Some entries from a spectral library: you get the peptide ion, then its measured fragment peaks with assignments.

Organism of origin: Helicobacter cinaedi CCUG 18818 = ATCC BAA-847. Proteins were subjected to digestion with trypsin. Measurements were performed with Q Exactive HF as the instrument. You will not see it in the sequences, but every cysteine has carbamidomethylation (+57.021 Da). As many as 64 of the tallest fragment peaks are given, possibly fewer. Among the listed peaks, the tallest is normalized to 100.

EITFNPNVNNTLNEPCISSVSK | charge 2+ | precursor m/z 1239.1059
120.081 14 imm(F)
129.102 6 y1-H2O
147.113 6 y1
199.071 5
212.103 24 int(NP)
215.139 15 a2
216.135 6 y2-H2O
221.128 13 int(TF-CO)
225.124 6 b2-H2O
234.145 24 y2
243.133 11 b2
244.093 6 int(NE)
249.124 15 int(TF)
258.090 8 int(PC)
262.118 11 int(FN)
283.177 5
304.007 9
308.163 9
311.172 18 int(PNV)
326.173 29 b3-H2O
333.214 8 y3
344.181 15 b3
363.166 24 int(TFN)
371.173 7 int(PCI)
396.178 10
420.244 15 y4
425.215 16 int(NPNV)
427.232 6
440.206 7
458.206 8 int(PCIS)
473.242 10 b4-H2O
492.209 5
498.293 5
507.277 40 y5
522.234 6
539.254 8 int(PNVNN)
543.252 5
560.272 6
587.279 5 b5-H2O
588.269 8 b5-NH3
605.290 9 b5
620.362 8 y6
626.295 7
877.444 100 y8
897.440 5 b8-H2O
898.432 8 b8-NH3
914.397 6
915.436 6
928.445 9 y17-NH3 2+
936.967 8 y17 2+
979.440 8
988.474 7 y9-H2O
996.472 10
1006.487 20 y9
1120.534 29 y10
1175.595 6
1233.620 14 y11
1334.649 12 y12
1448.705 11 y13
1545.721 8 y14-NH3
1562.752 21 y14
1855.860 5
1872.920 14 y17
1873.891 12
Probability: 99%

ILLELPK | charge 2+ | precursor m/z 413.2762
104.053 5
107.049 2
110.072 4
115.087 2
120.081 2
129.103 14 y1-H2O
130.086 7 y1-NH3
133.008 2
133.192 2
136.076 4
137.414 2
141.102 4
143.118 2
147.113 16 y1
150.380 2
169.097 2
169.132 2
170.061 2
192.437 2
197.128 3
197.164 5
199.181 66 a2
199.201 4
207.112 3
211.144 2 int(LP)
213.943 6
215.139 3 int(LE-CO)
216.662 2
225.117 2
225.159 3
226.155 16 y2-H2O
227.176 22 b2
243.109 4
243.132 14 int(LE)
244.166 100 y2
248.162 2
267.108 2
269.124 4
286.150 3
297.156 4
300.132 2
304.034 7
311.171 2
314.145 7
314.185 6
342.178 5
356.218 18 int(LLE)
357.252 19 y3
368.187 3
385.218 7
469.302 2 b4
486.290 9 y4
598.254 3
599.376 48 y5
712.459 25 y6
Probability: 99%

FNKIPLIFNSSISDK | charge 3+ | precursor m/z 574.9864
120.081 100 imm(F)
129.102 32 y1-H2O
130.086 7 y1-NH3
136.075 10
147.113 17 y1
173.129 10 int(SI-CO)
175.120 5
183.149 14 int(IP-CO)
197.166 5
198.087 6
199.181 11 int(LI-CO)
201.123 16 int(SI)
202.082 8 int(NS)
211.144 17 int(IP)
216.098 6
217.097 8
226.119 7
227.176 8 int(LI)
228.134 5
233.165 7
245.092 9 b2-NH3
262.113 15
262.141 10 y2
270.147 5
271.104 5
286.681 9
300.679 5 b5 2+
304.024 15
324.229 10 int(IPL)
343.224 9
349.172 41 y3
390.214 12 b3
418.167 5
430.303 7
452.323 5 int(KIPL)
462.257 15 y4
485.288 8 b4-H2O
487.268 5
503.299 30 b4
549.282 14
571.366 8
594.361 8
600.351 23 b5
602.357 8
618.311 5 y6-H2O
636.320 36 y6
685.444 8 a6
696.405 7 b6-NH3
713.434 41 b6
732.355 10 y7-H2O
733.338 14 y7-NH3
749.419 12
750.360 37 y7
798.522 5 a7
813.483 5
814.479 7
820.455 20
826.521 11 b7
879.425 8 y8-H2O
880.405 9 y8-NH3
897.431 46 y8
922.477 4
1010.516 9 y9
1220.641 5
Probability: 99%

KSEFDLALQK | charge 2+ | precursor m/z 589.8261
101.071 10 imm(Q)
110.072 13
120.081 6 imm(F)
129.102 100 y1-H2O
130.087 29 y1-NH3
136.076 17
147.113 34 y1
171.113 5
175.119 17
198.124 5 b2-H2O
199.108 5 b2-NH3
216.134 6 b2
217.082 9 int(SE)
221.103 9
239.151 8
240.134 11
242.150 10 int(LQ)
246.182 7
249.098 10
257.161 25 y2-H2O
258.144 33 y2-NH3
267.109 11
275.171 17 y2
276.167 11
300.155 8 int(DLA)
316.152 5
353.221 4
363.142 6
387.271 10
388.255 19 y3
391.197 7
409.244 5
413.239 5 int(DLAL)
447.226 7 int(FDLA)
459.293 14 y4
476.224 7
479.177 7 int(SEFD)
572.381 16 y5
574.248 6
576.267 7
581.316 6 p-NH3 2+
592.263 5
601.330 7
607.271 11 b5
639.284 5
645.287 9
657.301 4
663.299 13
684.307 5
687.407 9 y6
720.358 12 b6
763.400 5 a7
773.383 5 b7-H2O
774.372 5 b7-NH3
776.387 5
791.394 33 b7
834.473 14 y7
886.465 5 b8-H2O
904.478 17 b8
912.521 7
963.515 14 y8
1032.539 7 b9
1033.527 6 y9-NH3
1050.548 38 y9
Probability: 99%

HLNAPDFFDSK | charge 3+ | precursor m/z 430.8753
103.054 6
110.072 48 imm(H)
120.081 100 imm(F)
129.102 33 y1-H2O
130.086 14 y1-NH3
136.076 8
147.113 27 y1
169.134 4
175.119 7
178.134 6
185.092 5 int(PD-CO)
199.106 4
199.181 9
201.123 4
203.066 4 int(DS)
208.953 6
213.087 30 int(PD)
214.753 4
216.134 12 y2-H2O
223.155 25 a2
228.134 4 int(LN)
234.145 69 y2
235.108 12 int(DF-CO)
244.634 6
250.166 6
251.150 45 b2
257.091 9
262.150 4
263.103 15 int(DF)
267.148 9 b5 2+
279.134 4
294.181 6
295.144 4 int(FF)
296.640 4
299.170 4 int(LNA)
302.164 4
304.027 6
305.095 4
314.152 8
331.160 5 y3-H2O
347.182 58 b3-H2O
349.172 30 y3
365.193 29 b3
376.132 4
408.235 11 a4
410.169 7 int(DFF)
416.260 4
419.200 10 b4-NH3
436.230 72 b4
461.218 5
478.231 4 y4-H2O
496.240 26 y4
528.280 4
622.250 4 int(PDFFD)
632.376 8
633.382 12
643.307 21 y5
648.307 16 b6
740.319 6 y6-H2O
745.463 4
746.467 11
758.338 21 y6
855.387 3 y7
982.372 3
Probability: 99%

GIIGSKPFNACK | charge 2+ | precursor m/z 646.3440
101.071 4
102.055 8
110.071 26
117.474 3
120.081 7 imm(F)
120.368 3
120.656 4
123.986 4
129.102 94 y1-H2O
130.086 18 y1-NH3
133.043 13 imm(C(cam))
134.596 4
136.075 11
137.060 6
143.118 62 a2
147.113 29 y1
147.124 4
149.027 4
158.092 5
171.112 26 b2
175.120 5
198.124 10 int(SK-H2O)
199.107 5
216.134 16 int(SK)
226.118 6
228.133 12
246.126 10
249.098 6
255.145 8 int(GSK-H2O)
267.109 16
273.157 7 int(GSK)
301.186 5
303.999 10
304.040 9
307.144 28 y2
352.196 6
359.170 12 int(PFN)
378.181 10 y3
386.165 5
419.539 6
430.209 10 int(PFNA)
452.191 8
475.194 6 y4-NH3
492.220 16 y4
499.260 11
504.750 15 y9 2+
550.266 7
561.289 28 y10 2+
567.214 37
618.336 10
639.299 7 y5
666.281 8
724.851 7
731.354 6
736.343 100 y6
795.403 6
864.434 10 y7
944.465 7
951.467 15 y8
991.461 12 y9-NH3
1008.493 62 y9
1121.572 16 y10
1122.561 11
1163.600 7
Probability: 99%